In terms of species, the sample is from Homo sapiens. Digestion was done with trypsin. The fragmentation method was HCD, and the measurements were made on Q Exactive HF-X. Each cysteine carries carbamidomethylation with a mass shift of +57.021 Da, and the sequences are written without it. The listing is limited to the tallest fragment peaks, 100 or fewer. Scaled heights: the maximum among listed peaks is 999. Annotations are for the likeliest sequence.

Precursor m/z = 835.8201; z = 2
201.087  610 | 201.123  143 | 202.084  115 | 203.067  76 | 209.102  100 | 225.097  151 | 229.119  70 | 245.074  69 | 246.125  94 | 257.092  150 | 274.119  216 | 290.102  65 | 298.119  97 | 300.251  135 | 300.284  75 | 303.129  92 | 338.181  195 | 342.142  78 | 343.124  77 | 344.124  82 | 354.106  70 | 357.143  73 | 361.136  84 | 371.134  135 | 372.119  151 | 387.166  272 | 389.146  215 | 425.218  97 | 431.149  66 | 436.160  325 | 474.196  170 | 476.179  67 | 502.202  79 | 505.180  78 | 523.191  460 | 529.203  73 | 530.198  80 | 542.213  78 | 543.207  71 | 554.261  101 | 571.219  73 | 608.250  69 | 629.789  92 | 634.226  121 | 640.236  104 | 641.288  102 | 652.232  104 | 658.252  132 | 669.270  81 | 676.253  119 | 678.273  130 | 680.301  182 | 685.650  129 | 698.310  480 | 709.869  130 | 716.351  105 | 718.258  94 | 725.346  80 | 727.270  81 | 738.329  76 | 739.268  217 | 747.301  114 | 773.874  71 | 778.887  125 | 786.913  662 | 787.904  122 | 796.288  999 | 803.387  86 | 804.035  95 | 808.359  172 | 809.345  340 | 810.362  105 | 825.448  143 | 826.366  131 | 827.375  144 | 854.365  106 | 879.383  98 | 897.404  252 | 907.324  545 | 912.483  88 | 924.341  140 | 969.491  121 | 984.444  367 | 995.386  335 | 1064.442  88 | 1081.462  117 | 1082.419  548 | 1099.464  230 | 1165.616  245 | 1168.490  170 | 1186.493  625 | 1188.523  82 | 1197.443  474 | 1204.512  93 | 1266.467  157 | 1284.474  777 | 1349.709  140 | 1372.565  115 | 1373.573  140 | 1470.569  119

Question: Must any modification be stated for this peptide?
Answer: Yes, it has phosphorylation on S14.

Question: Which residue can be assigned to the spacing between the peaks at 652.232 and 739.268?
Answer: Gap of 87.036 observed, consistent with residue mass 87.032 for serine (S).

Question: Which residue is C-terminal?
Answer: Leucine or isoleucine, symbol L/I.

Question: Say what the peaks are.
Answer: 201.087 [b2]; 201.123 [y2-H3PO4]; 203.067 [internal SD]; 225.097 [internal SH]; 246.125 [internal WS-CO]; 274.119 [internal WS]; 338.181 [y3-H3PO4]; 361.136 [internal SDSA]; 371.134 [internal WSD-H2O]; 387.166 [b3]; 389.146 [internal WSD]; 425.218 [y4-H3PO4]; 436.160 [y3]; 474.196 [b4]; 476.179 [internal WSDS]; 505.180 [y4-H2O]; 523.191 [y4]; 554.261 [y5-H3PO4]; 571.219 [b5-H2O]; 634.226 [y5-H2O]; 641.288 [y6-H3PO4]; 652.232 [y5]; 658.252 [b6-H2O]; 676.253 [b6]; 698.310 [y7-H3PO4]; 727.270 [y13-NH3^2]; 739.268 [y6]; 747.301 [b7]; 796.288 [y7]; 826.366 [y8-H3PO4]; 897.404 [y9-H3PO4]; 907.324 [y8-NH3]; 924.341 [y8]; 984.444 [y10-H3PO4]; 995.386 [y9]; 1082.419 [y10]; 1099.464 [y11-H3PO4]; 1186.493 [y12-H3PO4]; 1197.443 [y11]; 1266.467 [y12-H2O]; 1284.474 [y12]; 1470.569 [y13]

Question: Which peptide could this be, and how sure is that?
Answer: AEWSDSAQGSESHS(ph)L (confidence 98%)